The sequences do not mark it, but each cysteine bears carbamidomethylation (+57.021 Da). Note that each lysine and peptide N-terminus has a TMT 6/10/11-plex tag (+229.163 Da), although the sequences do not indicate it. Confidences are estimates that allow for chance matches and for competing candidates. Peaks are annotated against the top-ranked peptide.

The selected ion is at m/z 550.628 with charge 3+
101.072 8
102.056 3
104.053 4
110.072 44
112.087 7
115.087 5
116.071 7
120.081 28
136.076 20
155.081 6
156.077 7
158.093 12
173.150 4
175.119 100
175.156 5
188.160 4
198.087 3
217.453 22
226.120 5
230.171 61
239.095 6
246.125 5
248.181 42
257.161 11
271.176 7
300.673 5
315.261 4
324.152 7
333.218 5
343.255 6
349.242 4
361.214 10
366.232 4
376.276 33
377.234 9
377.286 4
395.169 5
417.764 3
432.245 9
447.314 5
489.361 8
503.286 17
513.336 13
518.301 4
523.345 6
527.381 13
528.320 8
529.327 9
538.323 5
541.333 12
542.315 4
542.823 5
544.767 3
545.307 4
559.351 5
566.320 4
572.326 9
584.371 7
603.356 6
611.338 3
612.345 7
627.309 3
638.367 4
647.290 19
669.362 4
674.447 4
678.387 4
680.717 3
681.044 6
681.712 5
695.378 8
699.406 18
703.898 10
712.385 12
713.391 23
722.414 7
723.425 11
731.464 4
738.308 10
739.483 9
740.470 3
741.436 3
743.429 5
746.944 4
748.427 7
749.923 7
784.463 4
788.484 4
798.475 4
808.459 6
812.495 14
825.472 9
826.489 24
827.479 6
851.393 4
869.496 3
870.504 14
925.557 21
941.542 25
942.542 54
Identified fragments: imm(Q) (101.072), imm(R-NH3) (112.087), imm(F) (120.081), y1-NH3 (158.093), y1 (175.119), tag ion (230.171), a1 (315.261), y5^2+ (324.152), b1 (343.255), b3 (527.381), y5 (647.290), b4 (674.447), b5 (731.464), b6 (788.484)
Suggested sequence: IALFGGSQPQSCR
Confidence in the match: secure
Theoretical neutral mass: 1648.8558 Da
Explained intensity: 26%
Cleavages seen: 7 of 12

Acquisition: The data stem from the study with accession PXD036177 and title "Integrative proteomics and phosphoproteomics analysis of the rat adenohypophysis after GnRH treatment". Taxonomy: Rattus norvegicus. Recorded for this sample: material: adenohypophysis; multiplexed conditions: negative control and GnRH (gonadorelin) treated. Protease used: trypsin. Note that the data were acquired on Q Exactive HF with HCD fragmentation.